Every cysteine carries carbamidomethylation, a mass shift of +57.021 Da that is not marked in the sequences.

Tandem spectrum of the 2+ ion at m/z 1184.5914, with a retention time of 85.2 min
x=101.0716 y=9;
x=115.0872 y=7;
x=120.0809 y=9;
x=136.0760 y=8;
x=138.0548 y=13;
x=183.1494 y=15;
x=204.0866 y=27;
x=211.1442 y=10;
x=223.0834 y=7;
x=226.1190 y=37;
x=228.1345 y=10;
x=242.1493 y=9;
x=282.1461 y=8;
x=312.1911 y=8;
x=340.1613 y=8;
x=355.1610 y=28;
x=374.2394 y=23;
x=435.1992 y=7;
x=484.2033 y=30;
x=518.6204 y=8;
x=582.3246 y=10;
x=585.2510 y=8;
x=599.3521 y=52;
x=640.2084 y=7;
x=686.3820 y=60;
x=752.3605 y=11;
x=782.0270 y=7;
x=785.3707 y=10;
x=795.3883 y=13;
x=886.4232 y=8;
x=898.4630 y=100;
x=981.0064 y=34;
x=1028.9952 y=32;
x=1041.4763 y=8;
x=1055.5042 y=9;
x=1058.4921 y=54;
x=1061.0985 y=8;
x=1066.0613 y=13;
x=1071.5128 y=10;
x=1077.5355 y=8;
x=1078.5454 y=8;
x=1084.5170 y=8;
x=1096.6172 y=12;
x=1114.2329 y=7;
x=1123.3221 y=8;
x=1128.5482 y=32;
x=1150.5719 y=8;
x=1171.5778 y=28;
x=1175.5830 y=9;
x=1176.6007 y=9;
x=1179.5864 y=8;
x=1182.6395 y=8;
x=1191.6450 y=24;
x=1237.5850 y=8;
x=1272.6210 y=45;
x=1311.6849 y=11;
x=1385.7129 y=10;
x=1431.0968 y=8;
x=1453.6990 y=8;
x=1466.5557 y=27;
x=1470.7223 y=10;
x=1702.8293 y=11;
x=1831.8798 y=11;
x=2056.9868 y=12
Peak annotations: y3 374.2394, y5 599.3521, y6 686.3820, y8 898.4630, y9 1058.4921, y10 1171.5778, y11 1272.6210, y12 1385.7129, y15 1702.8293, y16 1831.8798, y18 2056.9868, y18++ 1028.9952, b2 211.1442, b3 312.1911, b7 795.3883, b13 1470.7223, y5-NH3 582.3246, y9-NH3 1041.4763, b10-H2O 1078.5454, b11-H2O 1179.5864, b13-NH3 1453.6990, a2 183.1494, precursor-H2O++ 1175.5830, internal-PQ 226.1190, internal-NL 228.1345, internal-PQN 340.1613, internal-PQE 355.1610, internal-PQEE 484.2033, internal-PQEET 585.2510, imm. Q 101.0716
Peptide call: LPTPQEETSLTLCPDSPQNLK - confident, 99%
Cleavages seen: 13 of 20; Organism: Homo sapiens; Order not fixed by the main ion series: L1-P2, P4-Q5, T8-S9, P14-D15, P17-Q18, N19-K21

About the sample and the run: The biological material was derived from Homo sapiens. Triple SILAC (Lys0/Arg0, Lys4/Arg6, Lys8/Arg10) labelling; phosphopeptides enriched by SCX fractionation with TiO2 or by phosphotyrosine immunoprecipitation; proteome fractionated into 10 fractions; TrkA interactome pull-down; LC-MS/MS on Q Exactive. Sample conditions: strain: SH-SY5Y; material: cells; genotype: tetracycline-inducible TrkA expression, induced; treatment: NGF, unstimulated control (SILAC mix); method: Q Exactive, triple SILAC labelling; extract: whole proteome, fractionated; silac time points: 0, 24, 48 h; fraction: F1. The peptides result from digestion with trypsin. Fragmentation mode: HCD.